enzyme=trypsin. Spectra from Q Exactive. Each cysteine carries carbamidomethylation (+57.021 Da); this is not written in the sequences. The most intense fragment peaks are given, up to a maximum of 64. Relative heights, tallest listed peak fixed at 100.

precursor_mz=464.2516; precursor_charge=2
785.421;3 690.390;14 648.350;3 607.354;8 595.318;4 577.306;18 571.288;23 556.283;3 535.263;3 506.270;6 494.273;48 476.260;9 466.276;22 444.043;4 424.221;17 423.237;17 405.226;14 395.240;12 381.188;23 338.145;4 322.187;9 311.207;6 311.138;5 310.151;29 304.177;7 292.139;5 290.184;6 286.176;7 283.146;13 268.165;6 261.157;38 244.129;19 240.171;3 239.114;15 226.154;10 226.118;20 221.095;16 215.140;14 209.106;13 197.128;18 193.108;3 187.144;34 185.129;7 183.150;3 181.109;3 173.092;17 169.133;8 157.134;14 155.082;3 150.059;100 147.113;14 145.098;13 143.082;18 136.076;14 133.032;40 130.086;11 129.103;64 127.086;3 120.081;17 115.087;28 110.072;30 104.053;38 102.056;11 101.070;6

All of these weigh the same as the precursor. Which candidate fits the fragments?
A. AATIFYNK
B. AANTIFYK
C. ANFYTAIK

A, that is, AATIFYNK. b and y ions with a match: 7 for A, 3 for B and 1 for C.

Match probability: 0.99
Peak assignments: 147.113 (y1) | 261.157 (y2) | 424.221 (y3) | 571.288 (y4) | 785.421 (y6) | 143.082 (b2) | 244.129 (b3) | 129.103 (y1-H2O) | 130.086 (y1-NH3) | 226.118 (b3-H2O) | 115.087 (a2) | 120.081 (imm. F) | 136.076 (imm. Y)
Probable second peptide in the scan: IATHAITAM/2 at m/z 464.75, with 150.059 (y1) | 185.129 (b2) | 221.095 (y2) | 286.176 (b3) | 423.237 (b4) | 494.273 (b5) | 607.354 (b6)